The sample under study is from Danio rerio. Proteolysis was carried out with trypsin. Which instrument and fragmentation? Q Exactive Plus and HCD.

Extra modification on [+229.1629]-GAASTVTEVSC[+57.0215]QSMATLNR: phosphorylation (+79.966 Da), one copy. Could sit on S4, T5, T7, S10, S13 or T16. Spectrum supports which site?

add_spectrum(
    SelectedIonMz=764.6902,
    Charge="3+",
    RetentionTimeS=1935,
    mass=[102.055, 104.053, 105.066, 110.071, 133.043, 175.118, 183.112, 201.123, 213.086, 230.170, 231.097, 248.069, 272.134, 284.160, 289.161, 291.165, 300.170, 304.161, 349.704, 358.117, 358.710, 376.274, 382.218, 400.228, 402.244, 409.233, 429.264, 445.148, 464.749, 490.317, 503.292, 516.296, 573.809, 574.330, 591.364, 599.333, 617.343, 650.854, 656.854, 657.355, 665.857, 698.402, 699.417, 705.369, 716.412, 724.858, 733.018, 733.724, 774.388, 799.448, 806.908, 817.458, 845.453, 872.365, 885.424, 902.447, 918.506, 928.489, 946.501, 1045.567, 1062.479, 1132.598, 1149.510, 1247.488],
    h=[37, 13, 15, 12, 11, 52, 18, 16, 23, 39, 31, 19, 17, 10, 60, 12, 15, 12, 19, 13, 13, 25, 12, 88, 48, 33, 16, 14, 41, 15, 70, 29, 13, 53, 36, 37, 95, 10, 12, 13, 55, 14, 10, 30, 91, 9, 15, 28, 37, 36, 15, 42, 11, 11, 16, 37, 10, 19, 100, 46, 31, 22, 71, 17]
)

The modified site is S13, giving [+229.1629]-GAASTVTEVSC[+57.0215]QS[+79.9663]MATLNR. Take y7 at 872.365 and b10 at 1132.598: this evidence fits S13 and not S10. Judged by y4 at 503.292, y5 at 574.330 and y6 at 705.369, the fit is to S13 and not to T16. S13, not T7, is consistent with b7 at 817.458, b8 at 946.501 and b9 at 1045.567.

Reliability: secure
What each peak is: 175.12 y1; 289.16 y2; 402.24 y3; 503.29 y4; 574.33 y5; 705.37 y6; 872.37 y7; 1247.49 y10; 429.26 b3; 516.30 b4; 617.34 b5; 716.41 b6; 817.46 b7; 946.50 b8; 1045.57 b9; 1132.60 b10; 272.13 y2-NH3; 774.39 y7-H3PO4; 902.45 y8-H3PO4; 1062.48 y9-H3PO4; 1149.51 y10-H3PO4; 599.33 b5-H2O; 698.40 b6-H2O; 799.45 b7-H2O; 928.49 b8-H2O; 918.51 a8; 183.11 TV-H2O internal; 201.12 TV internal; 213.09 TE-H2O internal; 231.10 TE internal; 248.07 SC[+57.0215] internal; 102.06 imm. E; 104.05 imm. M; 133.04 imm. C(cam); 230.17 tag ion